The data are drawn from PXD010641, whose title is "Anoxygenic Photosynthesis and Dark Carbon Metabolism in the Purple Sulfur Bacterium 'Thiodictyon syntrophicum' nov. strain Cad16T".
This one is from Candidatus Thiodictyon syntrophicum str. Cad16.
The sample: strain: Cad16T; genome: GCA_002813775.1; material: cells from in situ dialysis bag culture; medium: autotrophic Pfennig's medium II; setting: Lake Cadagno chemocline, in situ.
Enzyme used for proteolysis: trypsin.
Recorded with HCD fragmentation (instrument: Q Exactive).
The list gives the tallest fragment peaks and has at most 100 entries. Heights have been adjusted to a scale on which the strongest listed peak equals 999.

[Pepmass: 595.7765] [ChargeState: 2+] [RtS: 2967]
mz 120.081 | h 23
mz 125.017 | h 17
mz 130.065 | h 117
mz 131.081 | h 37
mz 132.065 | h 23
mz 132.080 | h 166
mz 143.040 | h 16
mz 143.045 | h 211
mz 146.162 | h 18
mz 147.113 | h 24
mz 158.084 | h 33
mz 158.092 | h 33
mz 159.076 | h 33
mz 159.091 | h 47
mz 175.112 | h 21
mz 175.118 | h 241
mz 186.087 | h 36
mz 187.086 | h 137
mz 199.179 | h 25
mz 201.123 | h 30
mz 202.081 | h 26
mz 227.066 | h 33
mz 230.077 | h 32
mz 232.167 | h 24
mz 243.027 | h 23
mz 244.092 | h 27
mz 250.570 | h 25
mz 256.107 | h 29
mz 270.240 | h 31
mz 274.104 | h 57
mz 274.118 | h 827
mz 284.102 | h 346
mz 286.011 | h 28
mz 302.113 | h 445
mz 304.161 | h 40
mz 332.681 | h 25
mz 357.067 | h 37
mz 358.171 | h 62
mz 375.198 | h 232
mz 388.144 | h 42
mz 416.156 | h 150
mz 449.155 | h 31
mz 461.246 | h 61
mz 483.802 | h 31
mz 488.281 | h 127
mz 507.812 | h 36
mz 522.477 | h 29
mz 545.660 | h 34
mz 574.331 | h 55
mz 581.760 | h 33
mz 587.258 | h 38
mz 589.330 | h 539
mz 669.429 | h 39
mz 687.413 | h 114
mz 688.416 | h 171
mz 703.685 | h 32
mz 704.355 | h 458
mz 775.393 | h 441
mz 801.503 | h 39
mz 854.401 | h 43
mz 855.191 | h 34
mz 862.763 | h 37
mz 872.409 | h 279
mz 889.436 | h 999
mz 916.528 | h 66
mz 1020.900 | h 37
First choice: DWNADTIAER (confidence 99%)
Modifications: none
Error: +1.7 ppm
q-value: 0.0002
Source protein: Peptidase M16 (THSYN_19615, A0A2K8UBH5)
Residues: 129-138
Taxon: Candidatus Thiodictyon
Neutral mass: 1189.538 Da
Marked peaks:
158.092 y1-17
159.091 W immonium
175.118 y1
186.087 NA internal
274.118 a2
284.102 b2-18
302.113 b2
304.161 y2
358.171 y3-17
375.198 y3
416.156 b3
488.281 y4
587.258 precursor-17^2+
589.330 y5
704.355 y6
775.393 y7
872.409 y8-17
889.436 y8
Probably mixed in: SANDILLNATR/2 at m/z 594.32, with b2 159.076, b4 388.144, y4 461.246, y5 574.331, y6 687.413